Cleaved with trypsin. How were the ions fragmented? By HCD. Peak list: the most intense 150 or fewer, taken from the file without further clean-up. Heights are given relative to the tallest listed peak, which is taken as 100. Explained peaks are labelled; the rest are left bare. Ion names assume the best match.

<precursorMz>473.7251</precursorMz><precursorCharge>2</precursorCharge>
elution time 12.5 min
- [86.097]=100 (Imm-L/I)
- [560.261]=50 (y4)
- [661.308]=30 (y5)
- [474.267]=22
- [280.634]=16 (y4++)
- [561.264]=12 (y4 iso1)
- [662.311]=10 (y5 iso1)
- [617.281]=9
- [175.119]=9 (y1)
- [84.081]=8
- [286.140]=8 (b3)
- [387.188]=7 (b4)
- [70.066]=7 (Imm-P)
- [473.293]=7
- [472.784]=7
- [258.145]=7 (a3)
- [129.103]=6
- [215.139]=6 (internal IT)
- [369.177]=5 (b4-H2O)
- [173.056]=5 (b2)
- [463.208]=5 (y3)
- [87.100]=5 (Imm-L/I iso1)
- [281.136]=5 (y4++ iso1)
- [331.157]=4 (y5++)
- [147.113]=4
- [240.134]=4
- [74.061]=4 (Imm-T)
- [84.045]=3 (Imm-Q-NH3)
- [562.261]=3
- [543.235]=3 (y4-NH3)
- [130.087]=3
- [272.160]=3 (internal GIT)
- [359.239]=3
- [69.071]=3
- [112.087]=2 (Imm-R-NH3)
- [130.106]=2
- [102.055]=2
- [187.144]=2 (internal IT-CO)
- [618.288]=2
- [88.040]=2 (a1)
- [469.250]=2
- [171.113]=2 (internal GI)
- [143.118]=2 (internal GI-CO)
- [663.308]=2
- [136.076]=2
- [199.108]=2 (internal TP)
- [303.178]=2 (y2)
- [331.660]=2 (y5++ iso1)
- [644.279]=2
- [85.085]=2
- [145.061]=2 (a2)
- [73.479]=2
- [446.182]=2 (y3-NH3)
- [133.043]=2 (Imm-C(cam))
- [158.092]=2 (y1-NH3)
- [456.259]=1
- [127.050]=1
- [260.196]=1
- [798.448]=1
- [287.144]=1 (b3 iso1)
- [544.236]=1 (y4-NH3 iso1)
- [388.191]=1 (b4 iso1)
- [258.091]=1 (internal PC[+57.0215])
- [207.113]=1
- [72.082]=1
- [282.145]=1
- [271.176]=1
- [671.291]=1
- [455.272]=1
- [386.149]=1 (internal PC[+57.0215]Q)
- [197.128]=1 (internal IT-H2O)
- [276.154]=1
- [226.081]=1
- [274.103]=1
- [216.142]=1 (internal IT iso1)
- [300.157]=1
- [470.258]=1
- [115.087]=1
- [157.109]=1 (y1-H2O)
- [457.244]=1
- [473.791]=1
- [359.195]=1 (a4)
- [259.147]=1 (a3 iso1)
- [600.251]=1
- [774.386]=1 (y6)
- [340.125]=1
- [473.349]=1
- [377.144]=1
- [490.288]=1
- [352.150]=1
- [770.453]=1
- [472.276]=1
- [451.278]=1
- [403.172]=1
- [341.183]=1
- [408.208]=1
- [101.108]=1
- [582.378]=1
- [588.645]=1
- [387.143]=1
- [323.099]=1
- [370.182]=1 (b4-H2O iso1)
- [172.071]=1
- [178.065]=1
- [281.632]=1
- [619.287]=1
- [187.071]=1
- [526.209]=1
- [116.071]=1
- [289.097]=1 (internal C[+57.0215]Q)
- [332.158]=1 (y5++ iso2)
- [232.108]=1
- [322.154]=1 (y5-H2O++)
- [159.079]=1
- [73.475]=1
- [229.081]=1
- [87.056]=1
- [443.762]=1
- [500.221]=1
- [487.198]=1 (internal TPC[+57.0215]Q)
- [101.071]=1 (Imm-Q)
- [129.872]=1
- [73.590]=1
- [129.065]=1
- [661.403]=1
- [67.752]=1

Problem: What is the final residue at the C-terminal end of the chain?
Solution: R (arginine).

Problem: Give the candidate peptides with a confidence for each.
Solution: DGITPC[+57.0215]QR, 0.99

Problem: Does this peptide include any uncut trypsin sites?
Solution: No missed cleavages.

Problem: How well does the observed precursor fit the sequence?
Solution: The m/z should be 473.7242 in theory, so the error is +1.9 ppm.